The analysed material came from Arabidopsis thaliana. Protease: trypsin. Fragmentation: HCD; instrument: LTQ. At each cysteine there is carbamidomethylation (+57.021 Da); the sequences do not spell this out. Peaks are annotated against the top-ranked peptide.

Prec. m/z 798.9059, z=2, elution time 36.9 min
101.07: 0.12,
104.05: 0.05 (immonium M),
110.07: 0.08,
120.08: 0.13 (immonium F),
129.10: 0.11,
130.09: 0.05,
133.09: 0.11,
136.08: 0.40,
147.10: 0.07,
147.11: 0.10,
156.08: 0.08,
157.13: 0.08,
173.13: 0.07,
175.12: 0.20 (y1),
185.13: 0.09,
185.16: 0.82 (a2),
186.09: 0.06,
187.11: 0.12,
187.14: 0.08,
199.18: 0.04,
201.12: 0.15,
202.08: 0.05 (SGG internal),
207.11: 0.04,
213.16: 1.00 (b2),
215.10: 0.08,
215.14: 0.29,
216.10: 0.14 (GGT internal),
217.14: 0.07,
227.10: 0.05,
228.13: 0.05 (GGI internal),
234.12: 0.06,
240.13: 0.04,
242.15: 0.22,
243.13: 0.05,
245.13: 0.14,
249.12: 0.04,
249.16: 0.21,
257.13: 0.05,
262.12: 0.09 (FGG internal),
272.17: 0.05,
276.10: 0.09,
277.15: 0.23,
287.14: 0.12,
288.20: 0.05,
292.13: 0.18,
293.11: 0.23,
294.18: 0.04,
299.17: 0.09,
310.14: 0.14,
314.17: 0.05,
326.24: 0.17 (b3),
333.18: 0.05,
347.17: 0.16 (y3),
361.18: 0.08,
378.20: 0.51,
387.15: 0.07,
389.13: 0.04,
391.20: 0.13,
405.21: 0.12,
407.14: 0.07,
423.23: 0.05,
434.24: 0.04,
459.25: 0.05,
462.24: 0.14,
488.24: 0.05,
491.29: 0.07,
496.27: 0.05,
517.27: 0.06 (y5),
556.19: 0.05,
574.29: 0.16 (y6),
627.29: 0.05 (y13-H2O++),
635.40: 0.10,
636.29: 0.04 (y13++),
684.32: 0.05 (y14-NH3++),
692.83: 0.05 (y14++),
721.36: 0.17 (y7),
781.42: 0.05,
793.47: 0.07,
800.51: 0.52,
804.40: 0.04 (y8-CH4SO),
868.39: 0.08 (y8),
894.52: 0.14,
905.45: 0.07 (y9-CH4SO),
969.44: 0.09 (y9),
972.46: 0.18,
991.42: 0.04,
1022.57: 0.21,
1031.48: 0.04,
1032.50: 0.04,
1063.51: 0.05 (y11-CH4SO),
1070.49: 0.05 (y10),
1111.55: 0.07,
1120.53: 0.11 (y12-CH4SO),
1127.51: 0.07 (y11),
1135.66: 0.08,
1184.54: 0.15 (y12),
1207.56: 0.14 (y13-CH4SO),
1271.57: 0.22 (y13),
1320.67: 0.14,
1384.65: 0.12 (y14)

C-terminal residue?
Arginine, R.

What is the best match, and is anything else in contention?
IVLSGGTTM[Oxidation]FGGIGDR
Conf.: 0.99

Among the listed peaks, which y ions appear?
y1, y3, y5, y6, y7, y8, y9, y10, y11, y12, y13 and y14.

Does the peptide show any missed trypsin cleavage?
None present.

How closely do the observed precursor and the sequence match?
The m/z should be 798.9061 in theory, so the error is -0.3 ppm.